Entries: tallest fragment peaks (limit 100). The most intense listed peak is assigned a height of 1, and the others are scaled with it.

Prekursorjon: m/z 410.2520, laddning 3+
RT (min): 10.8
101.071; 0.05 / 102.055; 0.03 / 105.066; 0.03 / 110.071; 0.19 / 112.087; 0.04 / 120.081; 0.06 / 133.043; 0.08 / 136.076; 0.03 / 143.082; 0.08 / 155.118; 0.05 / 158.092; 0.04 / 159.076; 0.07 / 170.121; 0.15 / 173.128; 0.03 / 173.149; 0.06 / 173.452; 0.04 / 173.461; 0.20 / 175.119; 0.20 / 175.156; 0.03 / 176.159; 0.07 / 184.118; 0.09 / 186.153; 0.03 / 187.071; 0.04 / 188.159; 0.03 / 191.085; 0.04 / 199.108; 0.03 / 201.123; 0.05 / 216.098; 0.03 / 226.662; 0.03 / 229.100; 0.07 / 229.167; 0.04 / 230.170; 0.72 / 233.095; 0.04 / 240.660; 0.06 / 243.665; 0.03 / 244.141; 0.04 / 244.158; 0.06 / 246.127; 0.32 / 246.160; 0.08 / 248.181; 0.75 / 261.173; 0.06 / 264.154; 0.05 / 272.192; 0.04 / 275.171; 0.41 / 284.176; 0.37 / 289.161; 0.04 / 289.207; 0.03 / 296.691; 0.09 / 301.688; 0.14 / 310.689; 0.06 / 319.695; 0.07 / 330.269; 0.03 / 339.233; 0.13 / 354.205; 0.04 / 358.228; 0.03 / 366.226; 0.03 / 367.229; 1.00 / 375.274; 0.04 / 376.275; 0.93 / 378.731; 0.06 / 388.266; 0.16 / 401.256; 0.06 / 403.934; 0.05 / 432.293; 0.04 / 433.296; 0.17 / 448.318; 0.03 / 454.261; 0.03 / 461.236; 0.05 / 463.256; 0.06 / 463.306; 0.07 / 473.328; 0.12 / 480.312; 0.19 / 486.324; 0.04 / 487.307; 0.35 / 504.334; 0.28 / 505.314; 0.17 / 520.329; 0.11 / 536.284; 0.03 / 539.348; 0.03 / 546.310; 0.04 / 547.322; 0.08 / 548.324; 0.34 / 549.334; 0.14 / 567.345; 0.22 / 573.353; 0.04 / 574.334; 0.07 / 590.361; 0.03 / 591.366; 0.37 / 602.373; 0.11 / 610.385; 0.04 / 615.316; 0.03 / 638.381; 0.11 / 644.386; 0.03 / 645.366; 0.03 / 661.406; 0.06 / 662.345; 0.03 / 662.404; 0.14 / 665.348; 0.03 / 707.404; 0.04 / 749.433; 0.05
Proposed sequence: [TMT6plex]-HLSASQK[TMT6plex] [firm]
Calculated mass: 1227.7341 Da
Mass error: +0.0 ppm
Bonds covered: 6 of 6
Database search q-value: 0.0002
Protein: Cytochrome c oxidase subunit 4 isoform 1, mitochondrial (COX4I1, P13073)
Protein's organism: Homo sapiens
Measured neutral mass: 1227.734 Da
Fragment matches:
367.229 → b1
376.275 → y1
230.170 → tag ion
275.171 → b3-H2O++
591.366 → y3
284.176 → b3++
487.307 → y2-NH3
504.334 → y2
567.345 → b3
110.071 → H immonium
480.312 → b2
549.334 → b3-H2O
662.404 → y4
339.233 → a1
638.381 → b4
184.118 → b1++
319.695 → b4++
159.076 → int. SA
574.334 → y3-NH3
240.660 → b2++
244.158 → y2-NH3++
310.689 → b4-H2O++
101.071 → Q immonium
749.433 → y5
201.123 → int. LS
707.404 → b5-H2O
610.385 → a4
573.353 → y3-H2O
486.324 → y2-H2O
354.205 → b5-H2O++
644.386 → y4-H2O
539.348 → a3
216.098 → int. SQ
173.128 → int. LS-CO

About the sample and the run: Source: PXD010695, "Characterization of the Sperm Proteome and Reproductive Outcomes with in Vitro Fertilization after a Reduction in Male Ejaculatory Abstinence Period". Taxonomy: Homo sapiens. Digested with trypsin. Note that the data were acquired on Orbitrap Fusion with HCD fragmentation.